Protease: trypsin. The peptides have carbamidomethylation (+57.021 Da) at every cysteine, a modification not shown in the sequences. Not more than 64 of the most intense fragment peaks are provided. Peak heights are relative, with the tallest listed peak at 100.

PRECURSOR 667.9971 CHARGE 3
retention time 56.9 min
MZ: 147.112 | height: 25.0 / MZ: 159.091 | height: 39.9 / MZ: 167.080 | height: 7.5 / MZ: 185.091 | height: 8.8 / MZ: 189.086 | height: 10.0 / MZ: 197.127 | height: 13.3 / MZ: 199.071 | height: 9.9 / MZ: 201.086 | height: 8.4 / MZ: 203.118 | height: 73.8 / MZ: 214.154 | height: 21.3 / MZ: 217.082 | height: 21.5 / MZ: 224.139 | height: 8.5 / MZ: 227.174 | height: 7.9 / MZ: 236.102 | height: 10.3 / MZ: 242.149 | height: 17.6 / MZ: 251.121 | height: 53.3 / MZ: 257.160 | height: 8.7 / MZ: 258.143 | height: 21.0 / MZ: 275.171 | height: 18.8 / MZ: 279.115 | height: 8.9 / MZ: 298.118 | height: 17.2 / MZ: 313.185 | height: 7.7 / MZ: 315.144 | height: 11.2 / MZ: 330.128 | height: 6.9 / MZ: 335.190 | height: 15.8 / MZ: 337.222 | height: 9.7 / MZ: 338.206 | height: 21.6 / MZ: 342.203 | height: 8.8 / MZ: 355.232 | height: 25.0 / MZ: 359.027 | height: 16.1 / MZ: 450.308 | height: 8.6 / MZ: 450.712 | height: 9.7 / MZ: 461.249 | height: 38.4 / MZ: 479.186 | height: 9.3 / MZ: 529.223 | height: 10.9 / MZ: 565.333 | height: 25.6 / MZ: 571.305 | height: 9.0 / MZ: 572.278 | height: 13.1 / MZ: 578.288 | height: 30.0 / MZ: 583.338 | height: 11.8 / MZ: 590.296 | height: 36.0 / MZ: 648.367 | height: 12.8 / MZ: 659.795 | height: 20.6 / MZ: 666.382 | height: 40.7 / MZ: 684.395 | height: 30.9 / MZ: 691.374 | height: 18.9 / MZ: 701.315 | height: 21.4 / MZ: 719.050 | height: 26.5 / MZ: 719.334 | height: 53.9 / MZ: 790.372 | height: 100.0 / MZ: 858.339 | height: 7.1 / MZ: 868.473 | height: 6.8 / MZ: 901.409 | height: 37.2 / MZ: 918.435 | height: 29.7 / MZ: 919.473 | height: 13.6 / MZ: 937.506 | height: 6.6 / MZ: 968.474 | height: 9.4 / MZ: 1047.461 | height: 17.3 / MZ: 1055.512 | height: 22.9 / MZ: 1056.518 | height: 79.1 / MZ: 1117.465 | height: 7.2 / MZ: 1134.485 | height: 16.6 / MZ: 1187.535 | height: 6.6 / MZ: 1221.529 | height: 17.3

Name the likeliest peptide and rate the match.
1) QLLLDTPSSEQAEEWQK (99%)

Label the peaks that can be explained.
- y1, 147.11
- imm W, 159.09
- internal PS-H2O, 167.08
- internal PS, 185.09
- internal DT-CO, 189.09
- internal DT-H2O, 199.07
- internal AE, 201.09
- a2, 214.15
- internal DT, 217.08
- b2-H2O, 224.14
- internal LL, 227.17
- b2, 242.15
- y2-H2O, 257.16
- y2-NH3, 258.14
- y2, 275.17
- internal WQ, 315.14
- internal AEE, 330.13
- b3-H2O, 337.22
- b3-NH3, 338.21
- internal LLD, 342.20
- b3, 355.23
- b4-H2O, 450.31
- y7-H2O 2+, 450.71
- y3, 461.25
- internal PSSEQ, 529.22
- b5-H2O, 565.33
- y4-H2O, 572.28
- b5, 583.34
- y4, 590.30
- y11 2+, 659.80
- b6-H2O, 666.38
- b6, 684.40
- y5-H2O, 701.32
- y5, 719.33
- y6, 790.37
- b8, 868.47
- y7-NH3, 901.41
- y7, 918.44
- b9-H2O, 937.51
- y8, 1047.46
- y9-NH3, 1117.47
- y9, 1134.49
- y10, 1221.53

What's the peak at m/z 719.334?
The identity of the m/z 719.334 peak is y5: the last 5 residues (EEWQK), charge 1+.

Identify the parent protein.
Uncharacterized protein (SMACR_02840, A0A8S8ZV32), residues 78 to 94.

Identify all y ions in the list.
y1, y2, y3, y4, y5, y6, y7, y8, y9, y10 and y11.